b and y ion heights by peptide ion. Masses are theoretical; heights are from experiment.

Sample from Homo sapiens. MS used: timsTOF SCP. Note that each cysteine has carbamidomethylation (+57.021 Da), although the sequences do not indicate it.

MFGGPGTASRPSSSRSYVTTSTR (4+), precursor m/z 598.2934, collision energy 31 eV
276.1666;13 y(2), 279.1162;39 b(2), 332.6848;48 y(6)++, 336.1376;49 b(3),
363.1987;46 y(3), 393.1591;30 b(4), 464.2463;60 y(4), 535.7831;15 y(9)++,
565.2940;100 y(5), 573.7717;30 b(12)++, 579.2991;92 y(10)++, 622.8151;33 y(11)++,
664.3624;44 y(6), 666.3311;15 y(12)++, 714.8575;34 y(13)++, 827.4258;55 y(7),
836.4241;54 y(15)++, 871.9426;42 y(16)++, 913.4362;19 b(18)++, 914.4578;64 y(8),
922.4665;34 y(17)++, 950.9772;30 y(18)++, 1059.5040;32 b(11), 1070.5590;19 y(9),
1108.5237;28 b(22)++, 1244.6229;19 y(11)

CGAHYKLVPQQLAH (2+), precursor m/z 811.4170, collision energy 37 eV
289.0965;61 b(3), 340.1979;50 y(3), 426.1554;100 b(4), 589.2188;70 b(5),
693.3679;50 y(6), 905.5203;45 y(8), 929.4662;52 b(8), 1196.6786;27 y(10)

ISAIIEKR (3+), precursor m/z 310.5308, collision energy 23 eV
272.1605;97 b(3), 273.1739;97 y(4)++, 303.2139;65 y(2), 432.2565;100 y(3),
545.3406;81 y(4), 658.4246;95 y(5), 729.4617;73 y(6)

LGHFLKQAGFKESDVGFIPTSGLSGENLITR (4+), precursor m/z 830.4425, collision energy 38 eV
276.1666;100 y(2), 389.2507;78 y(3), 448.2611;52 b(8)++, 455.2401;33 b(4),
502.3347;64 y(4), 568.3242;32 b(5), 616.3777;47 y(5), 672.8595;80 y(13)++,
729.4016;59 y(14)++, 779.9042;54 b(14)++, 802.4418;41 y(7), 829.4385;32 b(15)++,
831.4465;51 y(16)++, 857.9492;48 b(16)++, 889.4738;24 y(8), 895.5148;13 b(8),
931.4834;30 b(17)++, 988.0255;78 b(18)++, 1036.5519;59 b(19)++